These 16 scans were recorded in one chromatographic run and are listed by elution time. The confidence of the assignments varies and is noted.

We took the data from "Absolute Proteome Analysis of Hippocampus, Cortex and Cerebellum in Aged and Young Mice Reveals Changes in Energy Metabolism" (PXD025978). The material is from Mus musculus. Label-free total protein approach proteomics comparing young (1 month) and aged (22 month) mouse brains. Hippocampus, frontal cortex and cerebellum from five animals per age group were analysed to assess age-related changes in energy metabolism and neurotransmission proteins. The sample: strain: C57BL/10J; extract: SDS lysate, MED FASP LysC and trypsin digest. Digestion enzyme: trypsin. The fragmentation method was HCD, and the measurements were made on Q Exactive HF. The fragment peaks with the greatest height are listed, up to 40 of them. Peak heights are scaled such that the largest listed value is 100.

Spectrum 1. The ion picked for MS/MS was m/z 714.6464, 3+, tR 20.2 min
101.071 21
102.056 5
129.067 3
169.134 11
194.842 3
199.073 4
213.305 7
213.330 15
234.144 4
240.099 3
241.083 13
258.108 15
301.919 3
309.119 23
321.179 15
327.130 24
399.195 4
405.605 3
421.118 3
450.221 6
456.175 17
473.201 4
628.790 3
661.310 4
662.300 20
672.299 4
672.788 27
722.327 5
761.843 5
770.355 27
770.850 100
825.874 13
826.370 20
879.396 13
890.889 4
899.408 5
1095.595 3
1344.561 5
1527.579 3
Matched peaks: 234.14: y2 +SK; 321.18: y3 +S; 450.22: y4 +E; 662.30: y6 +PN[Deamidated]; 1344.56: y12; 672.79: y12 2+; 722.33: y13 2+ +V; 770.85: y14 2+ +P; 899.41: y16 2+ +EQ; 761.84: y14-H2O 2+; 825.87: y15-H2O 2+; 826.37: y15-NH3 2+; 890.89: y16-NH3 2+; 199.07: b2-H2O; 327.13: b3-H2O; 456.18: b4-H2O; 102.06: a1; 240.10: internal-QE-H2O; 258.11: internal-QE; 473.20: internal-SQEQ; 101.07: imm Q
What it could be:
  ESQEQPVSDSHQQPN[Deamidated]ESSK - strong
Protein match: SPARC-like protein 1 (Sparcl1, P70663)

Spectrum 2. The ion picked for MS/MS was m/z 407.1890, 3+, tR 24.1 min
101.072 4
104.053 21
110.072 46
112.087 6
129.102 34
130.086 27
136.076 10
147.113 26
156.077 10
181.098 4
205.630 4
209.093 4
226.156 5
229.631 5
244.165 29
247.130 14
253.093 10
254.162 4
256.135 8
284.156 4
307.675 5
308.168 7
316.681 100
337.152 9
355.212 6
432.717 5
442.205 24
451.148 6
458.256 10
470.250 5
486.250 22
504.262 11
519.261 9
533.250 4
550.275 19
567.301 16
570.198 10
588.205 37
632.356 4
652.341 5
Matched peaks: 147.11: y1 +K; 632.36: y5; 316.68: y5 2+; 253.09: b2 +HN[Deamidated]; 588.21: b5 +GYD; 129.10: y1-H2O; 130.09: y1-NH3; 181.10: y3-H2O 2+; 307.68: y5-H2O 2+; 308.17: y5-NH3 2+; 570.20: b5-H2O; 254.16: internal-PR; 451.15: internal-N[Deamidated]GYD; 486.25: internal-PRTM; 104.05: imm M; 110.07: imm H; 112.09: imm R-NH3; 136.08: imm Y
What it could be:
  HN[Deamidated]GYDPRTMK - weak

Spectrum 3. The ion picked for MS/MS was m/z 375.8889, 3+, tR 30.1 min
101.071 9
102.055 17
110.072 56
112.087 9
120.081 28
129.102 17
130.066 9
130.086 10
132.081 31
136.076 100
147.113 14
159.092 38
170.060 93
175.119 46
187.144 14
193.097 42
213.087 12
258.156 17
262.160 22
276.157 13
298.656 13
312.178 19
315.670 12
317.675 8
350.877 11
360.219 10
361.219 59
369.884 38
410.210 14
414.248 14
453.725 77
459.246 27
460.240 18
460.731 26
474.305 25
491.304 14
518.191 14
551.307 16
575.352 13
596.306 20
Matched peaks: 175.12: y1 +R; 361.22: y3 +SV; 474.31: y4 +I; 575.35: y5 +T; 491.30: y8 2+ +IRH; 414.25: b4; 551.31: b5 +H; 276.16: b5 2+; 317.68: b6-H2O 2+; 369.88: precursor-H2O 3+; 110.07: imm H; 112.09: imm R-NH3
What it could be:
  GSIRHTISVR - very strong
Protein match: Neurofascin (Nfasc, Q810U3)

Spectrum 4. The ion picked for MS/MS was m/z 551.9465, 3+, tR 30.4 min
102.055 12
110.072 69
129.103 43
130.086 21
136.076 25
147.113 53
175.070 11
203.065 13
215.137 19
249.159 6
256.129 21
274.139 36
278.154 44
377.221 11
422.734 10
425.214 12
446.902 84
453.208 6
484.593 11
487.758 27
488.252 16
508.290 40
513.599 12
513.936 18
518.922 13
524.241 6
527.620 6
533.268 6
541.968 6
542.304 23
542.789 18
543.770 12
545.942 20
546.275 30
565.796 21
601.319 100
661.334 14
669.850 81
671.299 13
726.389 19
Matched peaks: 215.14: y2 +PV; 508.29: y9 2+; 565.80: y10 2+ +N[Deamidated]; 601.32: y11 2+ +A; 669.85: y12 2+ +H; 446.90: y12 3+; 726.39: y13 2+ +L; 484.59: y13 3+; 203.07: b2 +DS; 453.21: b4 +LH; 524.24: b5 +A; 661.33: y12-NH3 2+; 175.07: a2; 425.21: a4; 545.94: precursor-H2O 3+; 546.28: precursor-NH3 3+; 110.07: imm H
What it could be:
  DSLHAN[Deamidated]TANRRTTPV - weak
  DSLHANTAN[Deamidated]RRTTPV - very weak
Too few site-determining ions to place the modification firmly.

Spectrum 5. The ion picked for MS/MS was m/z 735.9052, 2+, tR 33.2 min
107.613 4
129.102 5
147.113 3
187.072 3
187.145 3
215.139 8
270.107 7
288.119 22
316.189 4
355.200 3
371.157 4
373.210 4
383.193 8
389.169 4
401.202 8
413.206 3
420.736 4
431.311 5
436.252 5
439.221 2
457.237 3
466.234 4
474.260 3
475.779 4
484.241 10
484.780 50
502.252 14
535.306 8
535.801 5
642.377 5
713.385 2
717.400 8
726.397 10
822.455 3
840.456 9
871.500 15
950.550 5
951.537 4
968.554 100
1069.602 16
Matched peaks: 147.11: y1 +K; 431.31: y3 +RK; 871.50: y7; 436.25: y7 2+; 968.55: y8 +P; 484.78: y8 2+; 1069.60: y9 +T; 535.31: y9 2+; 642.38: y11 2+ +TL; 187.07: b2 +AD; 288.12: b3 +T; 401.20: b4 +L; 502.25: b5 +T; 129.10: y1-H2O; 950.55: y8-H2O; 951.54: y8-NH3; 475.78: y8-H2O 2+; 270.11: b3-H2O; 383.19: b4-H2O; 484.24: b5-H2O; 373.21: a4; 474.26: a5; 726.40: precursor-H2O 2+; 187.15: internal-TL-CO; 215.14: internal-TL; 316.19: internal-TLT
What it could be:
  ADTLTPPEVDRKK picked at isotope +1 - very strong
Protein match: Septin-4 (Septin4, P28661)

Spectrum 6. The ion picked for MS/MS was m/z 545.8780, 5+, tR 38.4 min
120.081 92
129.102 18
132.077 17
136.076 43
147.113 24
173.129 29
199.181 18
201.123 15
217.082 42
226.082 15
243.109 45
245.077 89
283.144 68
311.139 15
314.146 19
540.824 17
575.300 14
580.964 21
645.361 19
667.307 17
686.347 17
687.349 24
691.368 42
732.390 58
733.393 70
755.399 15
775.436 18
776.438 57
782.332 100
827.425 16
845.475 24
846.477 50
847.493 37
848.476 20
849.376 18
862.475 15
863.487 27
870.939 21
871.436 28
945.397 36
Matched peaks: 147.11: y1 +K; 540.82: y9 2+; 691.37: y12 2+ +ADD; 755.40: y13 2+ +Q; 827.43: y15 2+ +GS; 870.94: y16 2+ +S; 580.96: y16 3+; 129.10: y1-H2O; 120.08: imm F; 871.44: y16 2+ isotope
What it could be:
  NLHQSGFSLSGSQADDHIARRTAQK picked at isotope +1 - strong
Protein match: Dihydropyrimidinase-related protein 4 (Dpysl4, O35098)

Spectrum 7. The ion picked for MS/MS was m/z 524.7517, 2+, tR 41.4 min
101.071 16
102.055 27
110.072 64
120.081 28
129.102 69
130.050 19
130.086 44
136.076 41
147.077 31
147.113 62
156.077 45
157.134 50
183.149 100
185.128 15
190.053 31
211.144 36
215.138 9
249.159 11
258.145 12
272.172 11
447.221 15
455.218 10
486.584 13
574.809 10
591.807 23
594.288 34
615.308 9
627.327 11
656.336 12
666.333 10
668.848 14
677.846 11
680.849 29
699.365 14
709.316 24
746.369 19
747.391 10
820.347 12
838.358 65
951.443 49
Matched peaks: 147.11: y1 +K; 447.22: y4 +GNE; 594.29: y5 +F; 709.32: y6 +D; 838.36: y7 +E; 951.44: y8 +L; 211.14: b2 +PL; 455.22: b4 +ED; 129.10: y1-H2O; 130.09: y1-NH3; 258.15: y2-H2O; 820.35: y7-H2O; 183.15: a2; 102.06: imm E; 120.08: imm F
What it could be:
  PLEDFGNEK - very strong
Protein match: Protein phosphatase 3 catalytic subunit alpha (Ppp3ca, P63328)

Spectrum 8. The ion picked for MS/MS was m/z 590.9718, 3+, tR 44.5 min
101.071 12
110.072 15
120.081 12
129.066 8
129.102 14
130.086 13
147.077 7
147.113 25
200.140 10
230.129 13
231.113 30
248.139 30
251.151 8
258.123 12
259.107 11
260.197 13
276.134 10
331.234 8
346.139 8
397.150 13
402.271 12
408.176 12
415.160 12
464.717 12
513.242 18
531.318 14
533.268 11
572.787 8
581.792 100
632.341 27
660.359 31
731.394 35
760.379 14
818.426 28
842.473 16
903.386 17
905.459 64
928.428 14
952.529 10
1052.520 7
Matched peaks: 533.27: y4; 632.34: y5 +V; 842.47: y7 +PI; 760.38: y13 2+; 251.15: b2 +LH; 928.43: b8; 464.72: b8 2+; 513.24: b9 2+ +P; 101.07: imm Q; 110.07: imm H; 120.08: imm F
What it could be:
  LHGRSFDDPIVQTER picked at isotope +1 - strong
Protein match: Heat shock 70 kDa protein 4L (Hspa4l, P48722)

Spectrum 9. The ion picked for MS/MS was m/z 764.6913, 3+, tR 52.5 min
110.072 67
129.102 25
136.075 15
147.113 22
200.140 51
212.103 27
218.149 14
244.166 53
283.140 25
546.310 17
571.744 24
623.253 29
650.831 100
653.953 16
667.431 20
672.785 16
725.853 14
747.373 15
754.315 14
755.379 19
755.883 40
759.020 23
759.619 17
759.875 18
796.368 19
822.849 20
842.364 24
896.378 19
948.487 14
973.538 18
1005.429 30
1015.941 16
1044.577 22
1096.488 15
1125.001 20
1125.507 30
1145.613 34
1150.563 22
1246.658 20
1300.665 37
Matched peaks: 147.11: y1 +K; 244.17: y2 +P; 948.49: y8; 1150.56: y10 +CV; 725.85: y12 2+ +YH; 842.36: b8; 1005.43: b9 +Y; 571.74: b10 2+ +H; 623.25: b11 2+ +C; 672.79: b12 2+ +V; 754.32: b13 2+ +Y; 822.85: b14 2+ +H; 896.38: b15 2+ +F; 129.10: y1-H2O; 1015.94: b18-H2O 2+; 759.02: precursor-NH3 3+; 110.07: imm H; 136.08: imm Y
What it could be:
  PRAEDSGEYHCVYHFVSAPK - very strong
Protein match: Neuroplastin (Nptn, P97300)

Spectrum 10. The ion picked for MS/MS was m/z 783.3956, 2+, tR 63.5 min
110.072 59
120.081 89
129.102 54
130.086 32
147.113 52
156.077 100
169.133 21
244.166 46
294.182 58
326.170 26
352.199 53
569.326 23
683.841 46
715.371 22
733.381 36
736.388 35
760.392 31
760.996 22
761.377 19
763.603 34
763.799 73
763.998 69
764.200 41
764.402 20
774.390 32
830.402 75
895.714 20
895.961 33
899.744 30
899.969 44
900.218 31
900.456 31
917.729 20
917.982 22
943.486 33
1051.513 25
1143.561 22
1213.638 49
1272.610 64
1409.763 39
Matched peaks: 147.11: y1 +K; 294.18: y2 +F; 736.39: y6; 715.37: b7; 830.40: b8 +N[Deamidated]; 943.49: b9 +L; 1143.56: b11 +AE; 1272.61: b12 +E; 129.10: y1-H2O; 130.09: y1-NH3; 774.39: precursor-H2O 2+; 120.08: imm F
What it could be:
  TGRTDIAN[Deamidated]LAEEFK - strong
Protein match: Aconitate hydratase, mitochondrial (Aco2, Q99KI0)

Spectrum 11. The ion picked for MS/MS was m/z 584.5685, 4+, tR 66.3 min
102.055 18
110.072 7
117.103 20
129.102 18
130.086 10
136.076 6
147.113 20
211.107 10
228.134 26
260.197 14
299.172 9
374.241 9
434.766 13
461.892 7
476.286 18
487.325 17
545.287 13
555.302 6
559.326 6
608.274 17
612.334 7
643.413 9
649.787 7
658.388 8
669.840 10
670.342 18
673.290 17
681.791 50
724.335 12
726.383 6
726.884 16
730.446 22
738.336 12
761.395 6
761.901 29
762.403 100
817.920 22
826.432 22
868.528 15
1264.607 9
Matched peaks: 147.11: y1 +K; 260.20: y2 +I; 555.30: b5; 129.10: y1-H2O; 130.09: y1-NH3; 102.06: imm E; 110.07: imm H
What it could be:
  ARAQQLELEEGLSSHQPSLIK picked at isotope +1 - weak

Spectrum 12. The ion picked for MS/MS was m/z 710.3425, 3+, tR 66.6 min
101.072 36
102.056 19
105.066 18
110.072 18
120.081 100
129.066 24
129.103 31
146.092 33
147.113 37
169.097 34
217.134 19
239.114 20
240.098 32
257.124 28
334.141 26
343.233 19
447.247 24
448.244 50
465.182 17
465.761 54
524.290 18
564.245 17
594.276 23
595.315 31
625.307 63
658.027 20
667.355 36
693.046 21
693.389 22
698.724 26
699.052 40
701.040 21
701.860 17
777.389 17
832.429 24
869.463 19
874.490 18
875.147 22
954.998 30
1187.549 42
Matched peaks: 147.11: y1 +K; 343.23: y3 +PV; 1187.55: y11; 594.28: y11 2+; 257.12: b2 +QQ; 129.10: y1-H2O; 239.11: b2-H2O; 240.10: b2-NH3; 777.39: b7-H2O; 101.07: a1; 102.06: imm E; 110.07: imm H; 120.08: imm F
What it could be:
  QQPALEQFPEAAAHST[Phospho]PVK - very weak
  QQPALEQFPEAAAHS[Phospho]TPVK - very weak
Too few site-determining ions to place the modification firmly.

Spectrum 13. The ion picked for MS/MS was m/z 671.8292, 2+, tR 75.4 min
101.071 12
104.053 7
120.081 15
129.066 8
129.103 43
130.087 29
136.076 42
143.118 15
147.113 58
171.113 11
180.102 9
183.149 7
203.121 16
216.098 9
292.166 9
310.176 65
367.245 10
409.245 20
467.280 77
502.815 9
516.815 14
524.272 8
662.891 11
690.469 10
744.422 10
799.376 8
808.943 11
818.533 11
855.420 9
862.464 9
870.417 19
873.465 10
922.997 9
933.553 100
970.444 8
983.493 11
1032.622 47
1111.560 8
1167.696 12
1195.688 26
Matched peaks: 147.11: y1 +K; 970.44: y8; 129.10: y1-H2O; 130.09: y1-NH3; 101.07: imm Q; 104.05: imm M; 120.08: imm F
What it could be:
  TGTLTCNVMQFK - weak

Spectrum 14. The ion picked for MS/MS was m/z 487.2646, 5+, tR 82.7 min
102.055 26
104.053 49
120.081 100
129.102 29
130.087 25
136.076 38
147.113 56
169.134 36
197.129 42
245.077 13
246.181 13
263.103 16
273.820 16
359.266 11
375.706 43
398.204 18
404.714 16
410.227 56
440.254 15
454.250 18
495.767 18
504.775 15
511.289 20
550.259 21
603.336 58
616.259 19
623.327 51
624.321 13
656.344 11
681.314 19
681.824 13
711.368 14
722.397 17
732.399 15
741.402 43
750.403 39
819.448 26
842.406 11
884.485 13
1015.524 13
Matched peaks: 147.11: y1 +K; 623.33: y6; 722.40: y7 +V; 819.45: y8 +P; 410.23: y8 2+; 273.82: y8 3+; 398.20: b4; 511.29: b5 +L; 656.34: b12 2+; 741.40: b14 2+ +LG; 129.10: y1-H2O; 130.09: y1-NH3; 732.40: b14-H2O 2+; 102.06: imm E; 104.05: imm M
What it could be:
  KPGDLSDELRISLGMPVGPNAHK picked at isotope +1 - strong
Protein match: Splicing factor 3B subunit 2 (Sf3b2, Q3UJB0)

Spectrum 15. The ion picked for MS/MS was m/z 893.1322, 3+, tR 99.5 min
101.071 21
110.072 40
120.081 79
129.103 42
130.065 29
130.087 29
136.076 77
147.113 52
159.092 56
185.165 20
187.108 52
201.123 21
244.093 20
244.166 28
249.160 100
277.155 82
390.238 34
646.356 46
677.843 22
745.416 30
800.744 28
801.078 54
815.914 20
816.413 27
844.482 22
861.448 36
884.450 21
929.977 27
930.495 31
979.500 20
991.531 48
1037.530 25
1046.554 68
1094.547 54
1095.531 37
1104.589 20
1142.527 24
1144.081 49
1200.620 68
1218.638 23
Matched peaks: 147.11: y1 +K; 1046.55: y10; 861.45: y16 2+; 979.50: y18 2+ +VH; 1094.55: y20 2+ +DD; 1144.08: y21 2+ +V; 1200.62: y22 2+ +L; 800.74: y22 3+; 277.16: b2 +YI; 390.24: b3 +L; 815.91: b14 2+; 929.98: b16 2+ +PM; 129.10: y1-H2O; 130.09: y1-NH3; 1095.53: b10-H2O; 249.16: a2; 201.12: internal-LS; 110.07: imm H; 120.08: imm F; 136.08: imm Y; 801.08: y22 3+ isotope; 816.41: b14 2+ isotope
What it could be:
  YILVDDVHGTFRVDPMTGALSLEK picked at isotope +1 - strong
Protein match: Protocadherin Fat 2 (Fat2, Q5F226)

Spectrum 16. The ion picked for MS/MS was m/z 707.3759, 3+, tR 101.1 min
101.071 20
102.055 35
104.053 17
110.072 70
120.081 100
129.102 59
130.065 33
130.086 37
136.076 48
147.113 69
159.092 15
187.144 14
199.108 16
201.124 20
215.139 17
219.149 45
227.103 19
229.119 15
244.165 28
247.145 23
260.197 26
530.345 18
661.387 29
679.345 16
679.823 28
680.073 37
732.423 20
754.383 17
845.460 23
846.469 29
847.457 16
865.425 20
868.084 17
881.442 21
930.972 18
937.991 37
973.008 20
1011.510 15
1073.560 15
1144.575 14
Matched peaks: 147.11: y1 +K; 260.20: y2 +I; 845.46: y7; 530.35: b4; 661.39: b5 +M; 732.42: b6 +A; 846.47: b7 +N; 129.10: y1-H2O; 130.09: y1-NH3; 973.01: y17-H2O 2+; 102.06: imm E; 104.05: imm M; 120.08: imm F
What it could be:
  RLLFMANEADLDEELVIK picked at isotope +1 - strong
Protein match: Translation initiation factor eIF2B subunit gamma (Eif2b3, B1AUN2)